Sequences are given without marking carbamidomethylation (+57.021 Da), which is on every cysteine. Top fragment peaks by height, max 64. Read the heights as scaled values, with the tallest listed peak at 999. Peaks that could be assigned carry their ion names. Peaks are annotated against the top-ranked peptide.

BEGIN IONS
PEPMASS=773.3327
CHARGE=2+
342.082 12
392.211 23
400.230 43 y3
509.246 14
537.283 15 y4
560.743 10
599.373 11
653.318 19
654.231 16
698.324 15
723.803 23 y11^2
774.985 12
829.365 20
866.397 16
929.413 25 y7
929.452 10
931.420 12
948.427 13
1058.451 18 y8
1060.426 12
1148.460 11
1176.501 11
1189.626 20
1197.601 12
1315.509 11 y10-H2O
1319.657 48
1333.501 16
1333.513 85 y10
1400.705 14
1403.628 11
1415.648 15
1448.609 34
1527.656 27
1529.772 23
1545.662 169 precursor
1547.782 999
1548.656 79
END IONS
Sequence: VLCDETMCHPQR, very likely
Modified residues: only the fixed ones | Molecular formula: C61H100N20O21S3 | Precursor error: -1.7 ppm | Share of listed intensity explained: 20% | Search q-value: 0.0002 | Protein match: Extracellular matrix protein 2 (ECM2, O94769) | Position in protein: 131-142 | Measured neutral mass: 1544.651 Da

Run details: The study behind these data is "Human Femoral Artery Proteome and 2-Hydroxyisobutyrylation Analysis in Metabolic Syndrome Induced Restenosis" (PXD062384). The sample under study is from Homo sapiens. For digestion, trypsin was used. The measurements were made on timsTOF Pro. Note that fragments of known charge are reported as if singly charged.